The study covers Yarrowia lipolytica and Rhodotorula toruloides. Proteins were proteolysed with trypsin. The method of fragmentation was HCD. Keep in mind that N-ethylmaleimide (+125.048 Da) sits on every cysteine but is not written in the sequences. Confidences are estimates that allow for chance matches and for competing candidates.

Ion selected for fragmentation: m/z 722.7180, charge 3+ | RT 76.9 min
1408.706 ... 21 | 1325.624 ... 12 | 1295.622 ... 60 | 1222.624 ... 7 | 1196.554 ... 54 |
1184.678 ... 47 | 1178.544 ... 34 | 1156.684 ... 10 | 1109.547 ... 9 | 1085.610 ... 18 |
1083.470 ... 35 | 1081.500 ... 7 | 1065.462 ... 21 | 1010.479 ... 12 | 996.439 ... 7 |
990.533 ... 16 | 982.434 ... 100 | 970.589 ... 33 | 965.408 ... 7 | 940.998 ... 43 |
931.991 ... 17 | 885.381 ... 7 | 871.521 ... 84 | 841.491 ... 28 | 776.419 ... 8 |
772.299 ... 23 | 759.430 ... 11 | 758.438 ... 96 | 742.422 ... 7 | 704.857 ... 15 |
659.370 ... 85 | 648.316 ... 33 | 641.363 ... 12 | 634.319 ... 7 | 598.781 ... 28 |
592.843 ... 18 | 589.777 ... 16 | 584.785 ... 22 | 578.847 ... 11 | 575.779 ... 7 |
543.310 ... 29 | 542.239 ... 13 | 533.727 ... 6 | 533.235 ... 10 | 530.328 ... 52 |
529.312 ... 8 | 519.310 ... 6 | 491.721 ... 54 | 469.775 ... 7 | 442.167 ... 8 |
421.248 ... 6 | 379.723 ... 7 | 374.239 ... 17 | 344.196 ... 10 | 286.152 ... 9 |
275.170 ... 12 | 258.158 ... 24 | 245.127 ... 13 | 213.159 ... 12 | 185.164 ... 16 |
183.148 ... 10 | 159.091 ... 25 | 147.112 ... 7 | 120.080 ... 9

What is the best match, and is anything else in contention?
WVESIHDESIVLVEGVVQK
Match probability: 99%

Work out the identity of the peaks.
758.438 y7 | 659.370 y6 | 871.521 y8 | 1295.622 b11 | 1196.554 b10 | 530.328 y5 | 940.998 y17(2+) | 1083.470 b9 | 1178.544 b10-H2O | 970.589 y9 | 648.316 b11(2+) | 598.781 b10(2+) | 159.091 W immonium | 258.158 a2 | 1408.706 b12 | 1065.462 b9-H2O | 374.239 y3 | 931.991 y17-H2O(2+) | 589.777 b10-H2O(2+) | 185.164 int IV-CO | 990.533 y18(2+) | 704.857 b12(2+) | 542.239 b9(2+) | 275.170 y2 | 213.159 int IV | 641.363 y6-H2O | 533.235 b9-H2O(2+) | 286.152 b2 | 776.419 y14(2+) | 996.439 b8 | 147.112 y1 | 379.723 y7(2+)